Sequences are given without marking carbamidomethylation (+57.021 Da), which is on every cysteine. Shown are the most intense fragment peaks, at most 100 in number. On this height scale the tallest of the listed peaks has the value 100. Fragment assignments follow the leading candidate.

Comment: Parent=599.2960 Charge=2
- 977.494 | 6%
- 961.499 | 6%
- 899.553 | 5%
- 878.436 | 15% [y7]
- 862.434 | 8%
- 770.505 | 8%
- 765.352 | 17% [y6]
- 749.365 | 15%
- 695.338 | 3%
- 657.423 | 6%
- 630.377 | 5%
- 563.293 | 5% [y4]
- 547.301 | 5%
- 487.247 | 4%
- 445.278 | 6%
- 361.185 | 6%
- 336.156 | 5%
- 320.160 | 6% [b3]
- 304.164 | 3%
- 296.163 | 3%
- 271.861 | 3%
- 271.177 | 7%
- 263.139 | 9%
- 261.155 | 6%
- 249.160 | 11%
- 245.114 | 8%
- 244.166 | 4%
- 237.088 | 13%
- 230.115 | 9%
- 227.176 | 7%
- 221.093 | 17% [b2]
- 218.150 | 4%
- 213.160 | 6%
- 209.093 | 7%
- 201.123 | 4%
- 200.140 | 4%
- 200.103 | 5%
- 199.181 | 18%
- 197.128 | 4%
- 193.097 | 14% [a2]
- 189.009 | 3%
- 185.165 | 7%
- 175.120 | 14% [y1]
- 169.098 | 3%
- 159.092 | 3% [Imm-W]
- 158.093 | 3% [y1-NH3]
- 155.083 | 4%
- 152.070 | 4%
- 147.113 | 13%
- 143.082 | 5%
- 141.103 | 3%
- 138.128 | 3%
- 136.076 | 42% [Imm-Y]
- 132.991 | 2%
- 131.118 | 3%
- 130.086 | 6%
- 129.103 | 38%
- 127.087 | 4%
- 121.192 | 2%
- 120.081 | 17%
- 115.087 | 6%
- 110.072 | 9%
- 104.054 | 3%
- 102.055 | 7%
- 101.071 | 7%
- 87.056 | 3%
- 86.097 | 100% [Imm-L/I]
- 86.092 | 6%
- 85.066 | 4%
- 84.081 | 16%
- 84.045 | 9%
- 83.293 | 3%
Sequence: GYVISDVW(+15.99)SR, probability 35%; or other, probability 65%
Precursor neutral mass: 1196.577 Da

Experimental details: Organisms in this study: Anaerostipes caccae and Pseudoramibacter alactolyticus. Proteomics of the chain-elongating bacteria Pseudoramibacter alactolyticus and Anaerostipes caccae grown on lactate with added acetate. For P. alactolyticus, the effect of leaving out acetate on the soluble proteome was also tested by comparing cultures grown on lactate with and without acetate. Peptides were produced with trypsin as the protease. Data were collected with HCD fragmentation on Q Exactive.